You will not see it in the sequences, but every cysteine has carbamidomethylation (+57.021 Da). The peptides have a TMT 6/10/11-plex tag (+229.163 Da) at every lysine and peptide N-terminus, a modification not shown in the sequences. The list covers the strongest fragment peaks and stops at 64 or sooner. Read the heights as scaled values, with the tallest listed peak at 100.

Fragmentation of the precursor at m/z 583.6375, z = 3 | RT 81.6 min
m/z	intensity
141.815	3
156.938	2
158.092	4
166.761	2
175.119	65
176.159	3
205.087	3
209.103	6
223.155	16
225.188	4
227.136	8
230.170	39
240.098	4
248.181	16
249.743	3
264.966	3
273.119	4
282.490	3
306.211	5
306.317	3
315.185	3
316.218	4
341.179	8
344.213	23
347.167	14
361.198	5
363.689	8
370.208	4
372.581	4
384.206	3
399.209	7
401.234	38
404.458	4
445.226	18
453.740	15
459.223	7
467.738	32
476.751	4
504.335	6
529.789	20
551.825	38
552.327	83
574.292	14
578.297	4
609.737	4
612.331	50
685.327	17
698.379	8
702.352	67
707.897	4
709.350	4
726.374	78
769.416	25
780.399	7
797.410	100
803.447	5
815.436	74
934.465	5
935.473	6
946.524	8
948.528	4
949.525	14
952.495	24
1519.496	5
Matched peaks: y1+ = 175.119; y3+ = 347.167; y5+ = 574.292; y6+ = 702.352; y7+ = 815.436; y8+ = 952.495; y8++ = 476.751; b1+ = 344.213; b2+ = 401.234; b4+ = 612.331; b5+ = 726.374; b6+ = 797.410; b7+ = 934.465; b7++ = 467.738; y1-NH3+ = 158.092; y2-NH3+ = 273.119; y6-NH3+ = 685.327; y8-NH3+ = 935.473; b2-NH3+ = 384.206; b5-NH3+ = 709.350; b7-NH3++ = 459.223; a1+ = 316.218; a5+ = 698.379; a6+ = 769.416; int(AH) = 209.103; int(IQQ) = 370.208; tag ion = 230.170
Match: NGPNNAHIQQVGDR, probability 0.99
PTMs: only the fixed ones
Monoisotopic mass: 1747.8917 Da
Share of listed intensity explained: 67%
Cleavages seen: 10 of 13
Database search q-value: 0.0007
Peptide ends: one end was not made by the enzyme

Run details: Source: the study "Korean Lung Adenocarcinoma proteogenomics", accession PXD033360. The sample is from Homo sapiens. Sample conditions: material: lung tissue; clinical group: never-smoker lung adenocarcinoma without EGFR or ALK alteration; extract: tryptic peptides, high-pH reversed-phase fraction, global proteome; fraction: 17. For digestion, trypsin was used. Measured on Q Exactive (HCD).